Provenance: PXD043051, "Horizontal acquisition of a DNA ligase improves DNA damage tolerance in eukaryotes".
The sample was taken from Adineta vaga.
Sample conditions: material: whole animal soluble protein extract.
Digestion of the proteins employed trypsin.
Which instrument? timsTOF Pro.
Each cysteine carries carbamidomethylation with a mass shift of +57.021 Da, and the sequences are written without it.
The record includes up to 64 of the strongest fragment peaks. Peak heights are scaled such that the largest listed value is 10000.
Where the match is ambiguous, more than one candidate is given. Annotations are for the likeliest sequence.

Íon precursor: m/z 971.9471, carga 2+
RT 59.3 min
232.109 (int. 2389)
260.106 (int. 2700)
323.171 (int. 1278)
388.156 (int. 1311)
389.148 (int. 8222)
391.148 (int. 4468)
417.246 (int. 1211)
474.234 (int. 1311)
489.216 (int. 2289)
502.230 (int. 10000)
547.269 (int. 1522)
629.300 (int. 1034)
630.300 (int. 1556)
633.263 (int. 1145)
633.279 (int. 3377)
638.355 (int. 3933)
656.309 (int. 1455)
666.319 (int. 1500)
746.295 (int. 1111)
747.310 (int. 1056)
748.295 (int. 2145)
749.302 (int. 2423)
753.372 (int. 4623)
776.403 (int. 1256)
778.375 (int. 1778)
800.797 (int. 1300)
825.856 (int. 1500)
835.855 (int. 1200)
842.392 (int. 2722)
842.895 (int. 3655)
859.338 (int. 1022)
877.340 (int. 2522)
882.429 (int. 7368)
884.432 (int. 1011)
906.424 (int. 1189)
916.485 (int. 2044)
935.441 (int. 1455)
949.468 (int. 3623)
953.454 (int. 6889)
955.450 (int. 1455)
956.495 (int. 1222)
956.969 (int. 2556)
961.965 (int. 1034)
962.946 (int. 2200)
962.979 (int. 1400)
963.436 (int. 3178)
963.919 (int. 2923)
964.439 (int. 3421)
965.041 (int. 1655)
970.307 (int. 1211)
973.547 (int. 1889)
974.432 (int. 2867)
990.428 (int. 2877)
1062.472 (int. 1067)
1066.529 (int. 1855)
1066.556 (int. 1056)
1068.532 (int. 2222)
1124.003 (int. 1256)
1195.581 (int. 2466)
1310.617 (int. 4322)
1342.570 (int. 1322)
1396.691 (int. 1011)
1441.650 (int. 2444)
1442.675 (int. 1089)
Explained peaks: 232.109 (a2), 260.106 (b2), 389.148 (b3), 474.234 (a4), 502.230 (b4), 633.279 (b5), 638.355 (y5), 748.295 (b6), 753.372 (y6), 842.392 (y14++), 842.895 (y14++ iso1), 859.338 (b7-H2O), 877.340 (b7), 882.429 (y7), 935.441 (y8-H2O), 953.454 (y8), 962.946 (precursor-H2O++), 963.436 (precursor-NH3++), 990.428 (b8), 1066.529 (y9), 1195.581 (y10), 1310.617 (y11), 1441.650 (y12)
Interpretation: CVELMDEIAEDKESFK
Estimated confidence: near certain
Elemental formula: C82H131N19O31S2; Monoisotopic mass: 1941.8700 Da; Intensity explained: 55%; Residues the ladder does not order: C1-V2, K12-K16